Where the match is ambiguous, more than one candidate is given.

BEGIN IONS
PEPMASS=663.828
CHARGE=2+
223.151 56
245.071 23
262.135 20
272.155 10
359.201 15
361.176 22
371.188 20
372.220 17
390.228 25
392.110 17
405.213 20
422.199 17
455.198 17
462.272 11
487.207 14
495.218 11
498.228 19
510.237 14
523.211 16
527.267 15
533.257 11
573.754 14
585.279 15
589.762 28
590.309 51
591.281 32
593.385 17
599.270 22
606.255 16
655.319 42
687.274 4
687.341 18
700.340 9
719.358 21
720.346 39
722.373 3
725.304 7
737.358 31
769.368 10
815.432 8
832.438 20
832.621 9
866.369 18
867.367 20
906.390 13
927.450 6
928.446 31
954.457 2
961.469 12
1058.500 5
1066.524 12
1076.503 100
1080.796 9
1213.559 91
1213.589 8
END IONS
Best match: LHDELEEAKDK
Confidence in the match: almost certain, 99%
Mods: none; Formula: C56H91N15O22; Calculated mass: 1325.6463 Da; Bonds covered: 9 of 10; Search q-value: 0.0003; Protein match: Eukaryotic translation initiation factor 4 gamma 3 (Eif4g3, Q80XI3); Protein positions: 869-879; Observed mass: 1325.641 Da; Order not fixed by the main ion series: D10-K11
Explained peaks: 262.135 y2 +DK, 390.228 y3 +K, 590.309 y5 +EA, 719.358 y6 +E, 832.438 y7 +L, 961.469 y8 +E, 1076.503 y9 +D, 1213.559 y10 +H, 495.218 b4, 737.358 b6 +LE, 866.369 b7 +E, 533.257 b9++ +AK, 372.220 y3-H2O, 1058.500 y9-H2O, 223.151 a2, 655.319 precursor-NH3++

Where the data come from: The sample was sourced from Mus musculus. Recorded for this sample: material: sperm from caudal epididymis; time: 8 weeks old; multiplexed genotypes: Tmem232 knockout and wild type. The peptides come from proteins digested with trypsin. Data acquired on timsTOF Pro. The software merged each recognised isotope cluster into one peak at charge 1.